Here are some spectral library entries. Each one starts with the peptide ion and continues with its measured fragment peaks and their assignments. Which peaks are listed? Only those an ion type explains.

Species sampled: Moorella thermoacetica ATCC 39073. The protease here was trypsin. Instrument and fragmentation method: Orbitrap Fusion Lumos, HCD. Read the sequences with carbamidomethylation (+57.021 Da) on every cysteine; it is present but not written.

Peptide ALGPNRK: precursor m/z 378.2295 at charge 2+
129.103|13.2 [y(1)-H2O+]
147.113|14.2 [y(1)+]
157.134|61.7 [a(2)+]
185.129|12.4 [b(2)+]
257.659|15.0 [y(4)++]
286.169|30.6 [y(5)++]
342.711|11.6 [y(6)++]
514.311|18.1 [y(4)+]
554.306|8.2 [y(5)-NH3+]
571.331|100.0 [y(5)+]
Match confidence: 0.98

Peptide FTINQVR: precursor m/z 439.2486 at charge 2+
120.081|93.3 [immonium F]
175.119|24.2 [y(1)+]
221.129|39.2 [a(2)+]
231.113|9.6 [b(2)-H2O+]
249.124|16.0 [b(2)+]
402.246|11.1 [y(3)+]
516.289|65.6 [y(4)+]
629.373|100.0 [y(5)+]
730.421|55.0 [y(6)+]
Match confidence: 0.99

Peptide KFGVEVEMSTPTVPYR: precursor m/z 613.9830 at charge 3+
120.081|24.2 [immonium F]
136.076|15.9 [immonium Y]
175.120|20.1 [y(1)+]
366.706|31.8 [y(6)++]
435.235|39.3 [y(3)+]
534.303|17.2 [y(4)+]
561.301|15.4 [b(5)+]
635.351|24.2 [y(5)+]
660.373|13.2 [b(6)+]
732.405|100.0 [y(6)+]
789.414|32.1 [b(7)+]
920.474|20.1 [prec++]
989.474|15.3 [b(9)-H2O+]
Match confidence: 0.99

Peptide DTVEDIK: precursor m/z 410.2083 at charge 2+
129.102|48.6 [y(1)-H2O+]
130.087|30.0 [y(1)-NH3+]
147.113|63.4 [y(1)+]
173.129|30.1 [int. TV-CO]
183.113|16.3 [int. TV-H2O]
189.087|86.2 [a(2)+]
199.072|19.0 [b(2)-H2O+]
201.123|23.6 [int. TV]
217.081|29.3 [b(2)+]
229.118|14.6 [int. VE]
245.076|10.2 [int. ED]
260.197|100.0 [y(2)+]
298.142|14.2 [b(3)-H2O+]
344.145|66.5 [int. VED]
375.224|28.0 [y(3)+]
486.255|25.5 [y(4)-H2O+]
504.266|67.8 [y(4)+]
603.336|83.6 [y(5)+]
Match confidence: 0.99

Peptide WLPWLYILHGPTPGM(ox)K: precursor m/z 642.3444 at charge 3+
136.076|25.1 [immonium Y]
159.092|27.0 [immonium W]
272.176|100.0 [a(2)+]
300.171|21.5 [b(2)+]
384.224|18.9 [y(4)-CH4SO+]
397.224|31.2 [b(3)+]
448.222|30.7 [y(4)+]
542.623|44.1 [y(14)+++]
560.287|20.8 [int. PWLY]
615.323|16.0 [y(11)++]
639.347|26.2 [y(7)-CH4SO+]
639.865|17.5 [y(12)-CH4SO++]
671.865|34.9 [y(12)++]
673.372|17.1 [int. PWLYI]
703.346|39.4 [y(7)+]
764.904|25.8 [y(13)++]
776.404|21.8 [y(8)-CH4SO+]
781.434|46.7 [y(14)-CH4SO++]
813.430|45.7 [y(14)++]
840.403|28.0 [y(8)+]
889.492|13.7 [y(9)-CH4SO+]
953.492|16.0 [y(9)+]
1165.638|15.0 [y(11)-CH4SO+]
1229.634|18.4 [y(11)+]
Match confidence: 0.99